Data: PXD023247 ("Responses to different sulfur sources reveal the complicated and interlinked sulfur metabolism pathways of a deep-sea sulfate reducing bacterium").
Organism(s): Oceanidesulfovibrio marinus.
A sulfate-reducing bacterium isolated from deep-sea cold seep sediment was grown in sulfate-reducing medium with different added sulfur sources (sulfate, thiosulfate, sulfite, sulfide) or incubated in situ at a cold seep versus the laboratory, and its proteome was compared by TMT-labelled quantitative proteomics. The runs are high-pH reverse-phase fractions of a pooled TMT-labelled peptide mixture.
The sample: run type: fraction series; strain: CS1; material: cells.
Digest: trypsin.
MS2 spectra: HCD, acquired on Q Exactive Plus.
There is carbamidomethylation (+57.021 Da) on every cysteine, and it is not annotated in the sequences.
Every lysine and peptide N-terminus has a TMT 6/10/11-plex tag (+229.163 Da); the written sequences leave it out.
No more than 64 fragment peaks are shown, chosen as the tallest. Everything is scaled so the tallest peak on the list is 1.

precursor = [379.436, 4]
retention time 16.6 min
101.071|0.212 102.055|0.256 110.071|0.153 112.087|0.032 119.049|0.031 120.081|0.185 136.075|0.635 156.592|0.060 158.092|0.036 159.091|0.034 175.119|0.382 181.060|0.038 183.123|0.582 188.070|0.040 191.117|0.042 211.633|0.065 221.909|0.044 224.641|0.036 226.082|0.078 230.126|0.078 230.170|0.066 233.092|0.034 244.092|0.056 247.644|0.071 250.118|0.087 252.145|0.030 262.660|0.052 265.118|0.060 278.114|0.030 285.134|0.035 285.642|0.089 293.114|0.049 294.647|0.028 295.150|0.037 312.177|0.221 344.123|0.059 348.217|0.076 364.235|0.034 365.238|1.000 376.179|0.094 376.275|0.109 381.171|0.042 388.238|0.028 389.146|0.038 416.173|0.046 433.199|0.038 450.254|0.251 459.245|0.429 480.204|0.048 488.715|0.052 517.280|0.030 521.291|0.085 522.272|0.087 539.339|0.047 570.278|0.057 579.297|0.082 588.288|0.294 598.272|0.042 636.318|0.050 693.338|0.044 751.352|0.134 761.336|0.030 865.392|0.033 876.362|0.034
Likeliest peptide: AGYENYEFHR
Conf.: confident
Alternative assignments: n/a
Monoisotopic mass: 1513.7153 Da
Backbone bonds with an ion: 7 of 9
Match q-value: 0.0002
Species: Oceanidesulfovibrio marinus
Explained peaks:
136.075: immonium Y
459.245: y3
175.119: y1
588.288: y4
102.055: immonium E
312.177: y2
120.081: immonium F
110.071: immonium H
751.352: y5
376.179: y5 2+
285.642: y4-H2O 2+
250.118: internal-NY-CO
521.291: b3
230.126: y3 2+
226.082: internal-EN-H2O
230.170: cleaved tag
265.118: internal-YE-CO
156.592: y2 2+
570.278: y4-H2O
244.092: internal-EN
488.715: y7-H2O 2+
293.114: internal-YE
433.199: y6 2+
295.150: y2-NH3
158.092: y1-NH3
285.134: internal-FH
865.392: y6
112.087: immonium R-NH3
278.114: internal-NY
294.647: y4 2+